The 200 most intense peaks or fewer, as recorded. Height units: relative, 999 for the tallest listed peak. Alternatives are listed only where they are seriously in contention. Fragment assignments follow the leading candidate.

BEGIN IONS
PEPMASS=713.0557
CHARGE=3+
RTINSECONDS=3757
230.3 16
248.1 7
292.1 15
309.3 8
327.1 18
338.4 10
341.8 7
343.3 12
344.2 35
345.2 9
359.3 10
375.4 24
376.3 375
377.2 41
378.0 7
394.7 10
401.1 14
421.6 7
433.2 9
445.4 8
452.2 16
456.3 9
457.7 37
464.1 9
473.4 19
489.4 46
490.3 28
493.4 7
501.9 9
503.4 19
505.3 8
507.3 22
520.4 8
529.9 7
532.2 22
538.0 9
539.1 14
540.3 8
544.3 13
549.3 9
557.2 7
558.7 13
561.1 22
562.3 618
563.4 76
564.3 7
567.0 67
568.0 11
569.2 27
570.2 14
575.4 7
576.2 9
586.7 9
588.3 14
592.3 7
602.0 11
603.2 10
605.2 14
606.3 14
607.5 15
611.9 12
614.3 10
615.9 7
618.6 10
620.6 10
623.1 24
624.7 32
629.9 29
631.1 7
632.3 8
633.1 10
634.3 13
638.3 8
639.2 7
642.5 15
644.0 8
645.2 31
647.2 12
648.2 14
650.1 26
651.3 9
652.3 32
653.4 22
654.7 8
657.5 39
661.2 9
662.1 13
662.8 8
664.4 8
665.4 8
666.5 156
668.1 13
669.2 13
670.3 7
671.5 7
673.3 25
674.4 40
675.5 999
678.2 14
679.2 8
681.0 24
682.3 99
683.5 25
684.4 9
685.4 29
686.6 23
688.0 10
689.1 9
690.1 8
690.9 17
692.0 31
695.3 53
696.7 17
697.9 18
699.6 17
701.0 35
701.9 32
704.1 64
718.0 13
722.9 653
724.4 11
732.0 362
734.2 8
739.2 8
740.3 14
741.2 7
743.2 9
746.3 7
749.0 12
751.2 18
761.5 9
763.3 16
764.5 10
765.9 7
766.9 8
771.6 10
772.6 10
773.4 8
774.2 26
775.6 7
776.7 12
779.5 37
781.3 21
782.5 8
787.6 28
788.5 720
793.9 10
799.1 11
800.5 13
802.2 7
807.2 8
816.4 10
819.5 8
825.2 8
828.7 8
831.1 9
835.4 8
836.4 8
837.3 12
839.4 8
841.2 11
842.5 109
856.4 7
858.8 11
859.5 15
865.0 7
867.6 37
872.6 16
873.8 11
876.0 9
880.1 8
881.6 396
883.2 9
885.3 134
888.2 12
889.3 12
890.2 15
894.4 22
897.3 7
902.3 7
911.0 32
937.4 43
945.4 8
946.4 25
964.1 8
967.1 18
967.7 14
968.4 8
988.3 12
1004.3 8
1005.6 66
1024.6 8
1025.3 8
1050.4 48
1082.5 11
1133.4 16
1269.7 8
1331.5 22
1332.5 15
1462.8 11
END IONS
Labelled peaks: y1 (376.3); y2 (562.3); y4 (788.5); y7 2+ (567.0); b1 (344.2); b3 (569.2); b4 (682.3); b5 (842.5); b6 (1005.6); b8 2+ (624.7); b10 2+ (732.0); b12 2+ (881.6); y3-H2O (657.5); b9-H2O 2+ (666.5); b10-H2O 2+ (722.9); b11-H2O 2+ (779.5); y3 or b9 2+ (675.5); y1 13C (377.2); y2 13C (563.4); b3 13C (570.2); b4 13C (683.5)
Proposed peptide: (+229.16)-NPQLC(+57.02)YQDTILWK(+229.16)
Estimated confidence: almost certain
Other contenders: n/a
Mods: a TMT 6/10/11-plex tag on the N-terminus, carbamidomethylation on C5 and a TMT 6/10/11-plex tag on K13
Chemical formula: C92[13C]8H155N21[15N]2O26S
Calculated monoisotopic mass: 2136.1443 Da
Precursor error: +0.4 ppm
Observed mass: 2136.145 Da
Residues whose order the peaks leave open: P2-Q3, Q7-D8

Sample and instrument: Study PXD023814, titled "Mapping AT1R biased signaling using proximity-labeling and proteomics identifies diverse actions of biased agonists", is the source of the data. Sampled organism(s): Homo sapiens. Recorded for this sample: material: cells (streptavidin-enriched proximity-labeled proteins); genotype: doxycycline-inducible AT1R-APEX overexpression; extract: biotin-streptavidin enrichment; method: TMT multiplexed labeling, Orbitrap. Protease: trypsin. Fragmentation: CID. Fragment tolerance: 0.5 m/z.